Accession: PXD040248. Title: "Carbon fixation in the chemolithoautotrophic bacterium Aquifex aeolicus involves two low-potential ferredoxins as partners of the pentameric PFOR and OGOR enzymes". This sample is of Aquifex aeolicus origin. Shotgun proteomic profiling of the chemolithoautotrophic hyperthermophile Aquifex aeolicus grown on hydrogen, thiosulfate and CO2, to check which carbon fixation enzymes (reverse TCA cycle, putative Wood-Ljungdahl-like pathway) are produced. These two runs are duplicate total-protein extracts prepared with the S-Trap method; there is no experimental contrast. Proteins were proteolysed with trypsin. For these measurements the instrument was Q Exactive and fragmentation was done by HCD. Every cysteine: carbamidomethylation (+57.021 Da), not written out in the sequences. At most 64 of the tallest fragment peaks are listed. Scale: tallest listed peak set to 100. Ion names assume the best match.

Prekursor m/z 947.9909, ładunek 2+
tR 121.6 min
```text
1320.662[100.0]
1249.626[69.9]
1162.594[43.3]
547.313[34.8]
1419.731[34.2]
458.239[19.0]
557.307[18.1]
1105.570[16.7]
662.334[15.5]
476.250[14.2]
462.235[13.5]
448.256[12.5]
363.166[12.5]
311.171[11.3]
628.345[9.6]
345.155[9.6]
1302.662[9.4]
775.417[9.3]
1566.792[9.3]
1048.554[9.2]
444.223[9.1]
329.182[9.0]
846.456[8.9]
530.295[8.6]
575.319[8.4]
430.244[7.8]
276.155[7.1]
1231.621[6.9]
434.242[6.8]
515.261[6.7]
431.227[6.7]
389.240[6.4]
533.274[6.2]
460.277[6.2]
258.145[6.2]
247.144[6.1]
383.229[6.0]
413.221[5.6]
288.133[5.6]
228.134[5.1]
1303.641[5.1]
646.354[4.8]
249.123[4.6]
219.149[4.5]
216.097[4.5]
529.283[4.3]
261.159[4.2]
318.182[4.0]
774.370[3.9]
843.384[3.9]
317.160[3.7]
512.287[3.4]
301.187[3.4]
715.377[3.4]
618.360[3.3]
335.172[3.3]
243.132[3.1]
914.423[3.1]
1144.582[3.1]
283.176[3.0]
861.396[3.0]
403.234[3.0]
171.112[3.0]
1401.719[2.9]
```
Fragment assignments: y2 +EK 276.16, y3 +I 389.24, y4 +A 460.28, y5 +S 547.31, y6 +D 662.33, y7 +L 775.42, y8 +A 846.46, y10 +TT 1048.55, y11 +G 1105.57, y12 +G 1162.59, y13 +S 1249.63, y14 +A 1320.66, y15 +V 1419.73, y16 +F 1566.79, b2 +LG 171.11, b3 +G 228.13, b4 +T 329.18, b5 +F 476.25, b6 +V 575.32, b7 +A 646.35, y2-H2O 258.15, y12-H2O 1144.58, y13-H2O 1231.62, y14-H2O 1302.66, y14-NH3 1303.64, y15-H2O 1401.72, b4-H2O 311.17, b5-H2O 458.24, b6-H2O 557.31, b7-H2O 628.35, b8-H2O 715.38, a4 301.19, a5 448.26, a7 618.36, int(GGT) 216.10, int(FV-CO) 219.15, int(IE) 243.13, int(FV) 247.14, int(TF) 249.12, int(FVA) 318.18, int(GGTF) 363.17
Hits:
1) LGGTFVASGGTTALDSAIEK (0.99)
Formula: C82H135N21O30
Theoretical neutral mass: 1893.9684 Da
Matched intensity: 81%
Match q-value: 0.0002
Source protein: Ferredoxin oxidoreductase gamma subunit (forG2, O67231)
Species: Aquifex aeolicus
Measured neutral mass: 1893.967 Da
Specificity: one end was not made by the enzyme
Order not fixed by the main ion series: L1-G2, E19-K20